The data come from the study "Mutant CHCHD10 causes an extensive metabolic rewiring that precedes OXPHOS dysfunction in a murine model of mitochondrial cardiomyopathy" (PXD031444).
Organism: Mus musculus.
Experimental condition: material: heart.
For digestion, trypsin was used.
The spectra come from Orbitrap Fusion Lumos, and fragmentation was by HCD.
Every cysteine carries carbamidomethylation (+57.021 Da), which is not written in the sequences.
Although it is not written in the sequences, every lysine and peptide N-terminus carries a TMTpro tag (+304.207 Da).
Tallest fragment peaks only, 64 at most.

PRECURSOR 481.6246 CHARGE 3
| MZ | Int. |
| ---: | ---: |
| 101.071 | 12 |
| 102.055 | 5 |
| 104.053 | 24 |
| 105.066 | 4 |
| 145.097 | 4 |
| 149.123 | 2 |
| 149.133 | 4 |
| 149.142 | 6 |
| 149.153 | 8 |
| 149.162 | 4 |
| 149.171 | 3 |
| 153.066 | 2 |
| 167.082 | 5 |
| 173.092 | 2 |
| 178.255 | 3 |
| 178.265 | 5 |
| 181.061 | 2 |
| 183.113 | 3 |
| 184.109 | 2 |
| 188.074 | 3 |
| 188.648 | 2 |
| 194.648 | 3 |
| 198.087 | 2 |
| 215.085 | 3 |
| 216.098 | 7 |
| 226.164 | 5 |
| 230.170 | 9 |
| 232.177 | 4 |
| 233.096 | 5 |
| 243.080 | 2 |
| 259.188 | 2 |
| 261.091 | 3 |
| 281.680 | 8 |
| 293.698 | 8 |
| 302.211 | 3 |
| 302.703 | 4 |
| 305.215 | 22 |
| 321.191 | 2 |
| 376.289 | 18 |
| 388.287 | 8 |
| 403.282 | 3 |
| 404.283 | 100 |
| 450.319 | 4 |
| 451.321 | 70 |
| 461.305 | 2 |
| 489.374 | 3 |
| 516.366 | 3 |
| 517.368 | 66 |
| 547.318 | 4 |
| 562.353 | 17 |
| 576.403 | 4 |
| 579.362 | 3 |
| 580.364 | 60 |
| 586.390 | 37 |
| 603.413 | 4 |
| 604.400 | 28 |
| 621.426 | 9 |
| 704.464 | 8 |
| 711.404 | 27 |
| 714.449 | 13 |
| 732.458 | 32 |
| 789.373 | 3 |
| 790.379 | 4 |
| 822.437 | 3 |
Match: VLSQMEK
Confidence: secure
Modifications: only the fixed ones
Molecular formula: C51[13C]14H113N11[15N]4O18S
Calculated mass: 1441.8460 Da
Mass error: +4.1 ppm
Bond coverage: 6 of 6
Precursor neutral mass: 1441.852 Da
Stretches of unproven order: none
Marked peaks: 404.28 b1; 451.32 y1; 517.37 b2; 580.36 y2; 586.39 b3-18; 732.46 b4; 604.40 b3; 711.40 y3; 104.05 imm M; 305.22 whole tag; 376.29 a1; 562.35 y2-18; 714.45 b4-18; 101.07 imm Q; 704.46 a4; 281.68 y2-18^2; 216.10 int(SQ); 233.10 int(ME-28); 226.16 y1^2; 102.06 imm E; 576.40 a3; 822.44 y4-17; 261.09 int(ME); 489.37 a2; 198.09 int(SQ-18); 243.08 int(ME-18)